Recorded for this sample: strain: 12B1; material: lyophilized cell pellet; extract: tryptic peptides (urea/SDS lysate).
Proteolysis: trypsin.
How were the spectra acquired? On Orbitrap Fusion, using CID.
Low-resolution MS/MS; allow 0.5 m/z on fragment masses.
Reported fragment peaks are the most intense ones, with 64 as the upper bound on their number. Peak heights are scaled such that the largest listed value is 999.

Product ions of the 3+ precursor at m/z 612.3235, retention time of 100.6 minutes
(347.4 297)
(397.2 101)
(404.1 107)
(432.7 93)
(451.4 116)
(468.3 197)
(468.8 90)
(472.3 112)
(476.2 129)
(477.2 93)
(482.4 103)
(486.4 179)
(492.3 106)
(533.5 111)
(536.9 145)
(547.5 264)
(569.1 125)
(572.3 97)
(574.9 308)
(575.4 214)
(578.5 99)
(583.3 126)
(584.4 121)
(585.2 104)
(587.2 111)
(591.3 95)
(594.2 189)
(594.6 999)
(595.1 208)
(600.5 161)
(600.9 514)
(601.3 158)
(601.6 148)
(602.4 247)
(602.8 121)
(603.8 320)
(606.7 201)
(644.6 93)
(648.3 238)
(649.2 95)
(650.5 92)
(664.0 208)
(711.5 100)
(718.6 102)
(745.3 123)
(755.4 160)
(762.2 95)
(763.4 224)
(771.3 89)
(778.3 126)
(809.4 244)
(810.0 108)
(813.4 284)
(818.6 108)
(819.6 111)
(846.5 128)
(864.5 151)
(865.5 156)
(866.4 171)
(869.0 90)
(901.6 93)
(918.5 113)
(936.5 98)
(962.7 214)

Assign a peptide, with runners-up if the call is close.
VTTVSIAVEATDTAESLK (99%)

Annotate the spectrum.
347.4 = y3; 468.3 = y9²⁺; 476.2 = y4; 486.4 = b10²⁺; 536.9 = b11²⁺; 547.5 = y5; 583.3 = b6-H2O; 594.6 = b12²⁺; 601.3 = b6; 648.3 = y6; 649.2 = y6 13C; 763.4 = y7; 771.3 = b8; 864.5 = y8

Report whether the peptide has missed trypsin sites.
The peptide contains none.

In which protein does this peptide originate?
Ubiquitin-like domain-containing protein (AB1Y20_002441, A0AB34JAN2), residues 88 to 105.

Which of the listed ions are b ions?
b6, b8, b10, b11 and b12.